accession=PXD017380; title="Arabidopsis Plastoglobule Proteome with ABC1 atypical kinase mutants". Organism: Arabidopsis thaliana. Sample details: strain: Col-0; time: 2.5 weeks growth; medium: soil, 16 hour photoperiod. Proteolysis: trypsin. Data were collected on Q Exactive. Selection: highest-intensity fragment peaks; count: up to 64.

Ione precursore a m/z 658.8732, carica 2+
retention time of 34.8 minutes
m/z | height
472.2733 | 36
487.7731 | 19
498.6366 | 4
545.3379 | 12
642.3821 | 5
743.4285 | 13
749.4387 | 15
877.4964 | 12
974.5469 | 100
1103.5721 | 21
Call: TLQPQGFGLTVR (0.90)
Theoretical neutral mass: 1315.7248 Da | Share of listed intensity explained: 67% | Cleavages seen: 4 of 11 | Observed mass: 1315.732 Da
Assignments:
| m/z | ion |
|---|---|
| 487.7731 | y(9) 2+ |
| 545.3379 | y(5) |
| 749.4387 | y(7) |
| 877.4964 | y(8) |
| 974.5469 | y(9) |